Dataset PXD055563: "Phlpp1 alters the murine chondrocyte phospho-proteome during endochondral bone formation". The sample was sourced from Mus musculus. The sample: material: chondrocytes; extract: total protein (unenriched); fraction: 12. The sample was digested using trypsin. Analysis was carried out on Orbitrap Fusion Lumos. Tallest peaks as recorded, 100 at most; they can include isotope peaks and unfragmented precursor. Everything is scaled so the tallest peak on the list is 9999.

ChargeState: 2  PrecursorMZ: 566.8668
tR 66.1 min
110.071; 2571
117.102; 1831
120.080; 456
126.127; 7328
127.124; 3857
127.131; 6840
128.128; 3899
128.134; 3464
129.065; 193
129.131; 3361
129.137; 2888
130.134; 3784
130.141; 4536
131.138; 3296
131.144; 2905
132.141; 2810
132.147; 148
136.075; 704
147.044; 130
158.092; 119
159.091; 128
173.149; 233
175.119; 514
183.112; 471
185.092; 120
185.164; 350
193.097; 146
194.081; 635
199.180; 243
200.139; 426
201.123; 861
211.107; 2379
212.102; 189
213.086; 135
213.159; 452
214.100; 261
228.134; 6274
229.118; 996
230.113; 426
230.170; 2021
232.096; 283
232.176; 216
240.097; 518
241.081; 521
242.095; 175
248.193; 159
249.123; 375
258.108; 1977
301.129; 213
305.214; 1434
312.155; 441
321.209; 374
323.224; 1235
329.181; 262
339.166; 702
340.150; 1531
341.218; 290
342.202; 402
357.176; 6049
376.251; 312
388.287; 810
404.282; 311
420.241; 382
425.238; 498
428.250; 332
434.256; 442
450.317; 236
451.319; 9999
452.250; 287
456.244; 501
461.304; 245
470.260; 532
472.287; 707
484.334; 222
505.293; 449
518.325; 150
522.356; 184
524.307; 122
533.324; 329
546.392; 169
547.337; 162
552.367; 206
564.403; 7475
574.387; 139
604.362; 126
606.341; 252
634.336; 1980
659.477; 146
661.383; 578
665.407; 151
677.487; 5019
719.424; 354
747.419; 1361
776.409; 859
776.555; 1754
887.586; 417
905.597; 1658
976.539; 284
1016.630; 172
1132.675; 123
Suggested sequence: VQEVLLK[+304.2071] - confident, 98%
Formula: C46[13C]7H94N10[15N]2O14 | Theoretical neutral mass: 1131.7188 Da | Precursor mass error: +0.2 ppm | Explained intensity: 79% | Backbone bonds with an ion: 5 of 6 | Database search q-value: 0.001 | Source protein: Hypoxia up-regulated protein 1 (Hyou1, Q9JKR6) | Position in protein: 392-398 | Protein's organism: Mus musculus | Precursor neutral mass: 1131.719 Da | Stretches of unproven order: V1-Q2
Peaks accounted for:
  126.127 reporter ion
  127.124 reporter ion
  127.131 reporter ion
  128.128 reporter ion
  128.134 reporter ion
  129.131 reporter ion
  129.137 reporter ion
  130.134 reporter ion
  130.141 reporter ion
  131.138 reporter ion
  131.144 reporter ion
  132.141 reporter ion
  132.147 reporter ion
  185.164 internal VL-CO
  200.139 a2
  201.123 internal EV-CO
  211.107 b2-NH3
  213.159 internal VL
  228.134 b2
  229.118 internal EV
  230.113 internal QE-CO
  240.097 internal QE-H2O
  258.108 internal QE
  305.214 whole tag
  329.181 a3
  339.166 b3-H2O
  340.150 b3-NH3
  342.202 internal EVL
  357.176 b3
  428.250 a4
  451.319 y1
  456.244 b4
  470.260 internal QEVL
  546.392 y2-H2O
  564.403 y2
  659.477 y3-H2O
  677.487 y3
  776.555 y4
  887.586 y5-H2O
  905.597 y5
  1016.630 y6-NH3